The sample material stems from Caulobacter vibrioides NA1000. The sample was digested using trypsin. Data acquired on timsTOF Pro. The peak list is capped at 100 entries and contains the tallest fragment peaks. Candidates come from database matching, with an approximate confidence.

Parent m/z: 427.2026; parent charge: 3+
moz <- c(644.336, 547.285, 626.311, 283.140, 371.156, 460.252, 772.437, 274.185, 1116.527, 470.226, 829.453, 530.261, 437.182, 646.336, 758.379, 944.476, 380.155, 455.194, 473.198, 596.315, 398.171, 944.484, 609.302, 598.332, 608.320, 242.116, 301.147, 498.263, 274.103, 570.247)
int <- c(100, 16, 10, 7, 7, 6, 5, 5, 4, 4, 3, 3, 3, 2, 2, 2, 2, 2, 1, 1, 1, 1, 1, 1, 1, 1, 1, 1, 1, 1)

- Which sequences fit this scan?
  YGDDGKPSGEVR (99%)

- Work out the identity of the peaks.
  242.116	int. PSG
274.103	int. SGE
274.185	y2+
371.156	int. PSGE
460.252	y4+
470.226	int. PSGEV
530.261	y10++
547.285	y5+
644.336	y6+
772.437	y7+
829.453	y8+
944.476	y9+
1116.527	y11+